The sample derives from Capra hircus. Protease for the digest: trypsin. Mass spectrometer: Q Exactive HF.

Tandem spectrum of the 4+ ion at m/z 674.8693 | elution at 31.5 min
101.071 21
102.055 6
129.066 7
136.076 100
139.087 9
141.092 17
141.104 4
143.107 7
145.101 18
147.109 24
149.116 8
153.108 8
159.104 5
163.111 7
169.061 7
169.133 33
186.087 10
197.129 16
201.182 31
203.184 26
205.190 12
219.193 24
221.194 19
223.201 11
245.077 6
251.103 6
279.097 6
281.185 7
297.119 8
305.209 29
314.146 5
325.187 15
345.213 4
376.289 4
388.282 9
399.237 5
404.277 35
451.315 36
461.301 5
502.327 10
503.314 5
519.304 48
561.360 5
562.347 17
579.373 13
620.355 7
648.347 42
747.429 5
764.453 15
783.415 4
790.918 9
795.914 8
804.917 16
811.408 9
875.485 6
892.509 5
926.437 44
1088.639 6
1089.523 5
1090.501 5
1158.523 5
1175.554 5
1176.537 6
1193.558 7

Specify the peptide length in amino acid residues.
It contains 15 residues.

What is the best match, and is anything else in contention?
[iTRAQ8plex]-VDEYDYSK[iTRAQ8plex]PVQGQQK[iTRAQ8plex]
Est. probability: 99%
Alternative assignments: none found

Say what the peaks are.
101.071 -> imm(Q) | 102.055 -> imm(E) | 136.076 -> imm(Y) | 169.133 -> internal PV-CO | 186.087 -> internal QG | 197.129 -> internal PV | 245.077 -> internal DE | 251.103 -> internal YS | 279.097 -> internal YD | 305.209 -> whole tag | 314.146 -> internal QGQ | 325.187 -> internal PVQ | 376.289 -> a1 | 404.277 -> b1 | 451.315 -> y1 | 519.304 -> b2 | 561.360 -> y2-H2O | 562.347 -> y2-NH3 | 579.373 -> y2 | 620.355 -> a3 | 648.347 -> b3 | 747.429 -> y4-NH3 | 764.453 -> y4 | 783.415 -> a4 | 795.914 -> b8-H2O++ | 804.917 -> b8++ | 811.408 -> b4 | 875.485 -> y5-NH3 | 892.509 -> y5 | 926.437 -> b5 | 1088.639 -> y7 | 1158.523 -> b7-H2O | 1176.537 -> b7

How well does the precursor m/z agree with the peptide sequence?
The expected m/z is 674.8719, making the error -3.9 ppm.

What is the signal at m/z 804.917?
m/z 804.917, ion b8++, the first 8 residues (VDEYDYSK), charge 2+.